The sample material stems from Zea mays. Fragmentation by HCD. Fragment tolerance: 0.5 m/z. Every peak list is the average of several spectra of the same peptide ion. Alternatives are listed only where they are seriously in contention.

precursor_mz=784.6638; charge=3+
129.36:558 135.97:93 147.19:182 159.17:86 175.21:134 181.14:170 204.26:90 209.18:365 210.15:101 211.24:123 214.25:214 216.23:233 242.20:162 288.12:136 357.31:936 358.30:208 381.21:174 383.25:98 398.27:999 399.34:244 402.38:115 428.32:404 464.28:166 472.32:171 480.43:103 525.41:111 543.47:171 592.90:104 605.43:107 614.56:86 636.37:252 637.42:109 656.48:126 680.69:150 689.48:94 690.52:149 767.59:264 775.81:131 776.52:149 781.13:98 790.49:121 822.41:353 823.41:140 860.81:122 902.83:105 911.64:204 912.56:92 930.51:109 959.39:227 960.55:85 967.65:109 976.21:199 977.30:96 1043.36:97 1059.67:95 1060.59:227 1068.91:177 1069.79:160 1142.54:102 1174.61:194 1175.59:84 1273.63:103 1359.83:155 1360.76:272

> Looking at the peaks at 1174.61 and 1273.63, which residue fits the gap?
The two peaks differ by 99.02; this matches valine (V), residue mass 99.07.

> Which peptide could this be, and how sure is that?
SKWETC(+57.02)SEAVNTHWGDC(+57.02)ER
Conf.: 0.99

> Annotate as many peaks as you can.
| m/z | ion |
|---|---|
| 159.17 | imm W |
| 175.21 | y1 |
| 216.23 | b2 |
| 402.38 | b3 |
| 464.28 | y3 |
| 480.43 | y7 2+ |
| 636.37 | y5 |
| 781.13 | y13 2+ |
| 822.41 | y6 |
| 823.41 | y6 13C |
| 860.81 | y14 2+ |
| 911.64 | y15 2+ |
| 959.39 | y7 |
| 960.55 | y7 13C |
| 976.21 | y16 2+ |
| 1060.59 | y8 |
| 1068.91 | y17 2+ |
| 1174.61 | y9 |
| 1175.59 | y9 13C |
| 1273.63 | y10 |

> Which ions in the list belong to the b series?
b2 and b3.

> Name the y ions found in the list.
y1, y3, y5, y6, y7, y8, y9, y10, y13, y14, y15, y16 and y17.

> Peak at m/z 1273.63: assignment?
m/z 1273.63 is identified as y10, representing the last 10 residues (VNTHWGDCER), charge 1+.